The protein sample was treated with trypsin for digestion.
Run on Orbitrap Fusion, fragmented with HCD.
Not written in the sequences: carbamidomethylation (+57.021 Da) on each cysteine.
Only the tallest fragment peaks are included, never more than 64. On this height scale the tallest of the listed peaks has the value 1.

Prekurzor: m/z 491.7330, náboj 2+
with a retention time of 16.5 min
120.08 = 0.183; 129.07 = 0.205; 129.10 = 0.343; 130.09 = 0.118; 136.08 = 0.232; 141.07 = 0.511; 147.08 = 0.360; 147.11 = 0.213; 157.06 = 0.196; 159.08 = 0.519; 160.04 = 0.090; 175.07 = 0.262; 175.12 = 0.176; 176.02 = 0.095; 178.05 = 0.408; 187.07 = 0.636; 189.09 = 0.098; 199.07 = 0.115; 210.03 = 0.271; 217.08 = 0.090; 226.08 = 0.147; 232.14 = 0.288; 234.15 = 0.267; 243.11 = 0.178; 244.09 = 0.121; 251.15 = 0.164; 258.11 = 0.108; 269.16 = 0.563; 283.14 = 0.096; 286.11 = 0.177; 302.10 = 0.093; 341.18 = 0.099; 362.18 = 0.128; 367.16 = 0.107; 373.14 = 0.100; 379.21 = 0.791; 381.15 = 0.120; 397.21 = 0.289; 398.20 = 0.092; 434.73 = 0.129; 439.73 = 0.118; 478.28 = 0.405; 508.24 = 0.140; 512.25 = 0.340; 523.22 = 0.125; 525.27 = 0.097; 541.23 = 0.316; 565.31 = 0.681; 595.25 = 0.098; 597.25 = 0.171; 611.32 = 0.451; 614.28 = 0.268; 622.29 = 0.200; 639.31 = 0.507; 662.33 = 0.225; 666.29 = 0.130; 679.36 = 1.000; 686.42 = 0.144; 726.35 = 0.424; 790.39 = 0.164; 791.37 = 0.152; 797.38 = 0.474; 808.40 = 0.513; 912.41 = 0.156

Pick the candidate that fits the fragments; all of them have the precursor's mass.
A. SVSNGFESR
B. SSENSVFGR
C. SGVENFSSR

Choose B, SSENSVFGR.

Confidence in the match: firm, 99%
Peak assignments: 679.36 = y6, 379.21 = y3, 565.31 = y5, 808.40 = y7, 478.28 = y4, 147.08 = a2, 232.14 = y2, 175.07 = b2, 662.33 = y6-NH3, 157.06 = b2-H2O, 120.08 = Imm-F, 286.11 = b3-H2O, 175.12 = y1, 790.39 = y7-H2O, 791.37 = y7-NH3, 362.18 = y3-NH3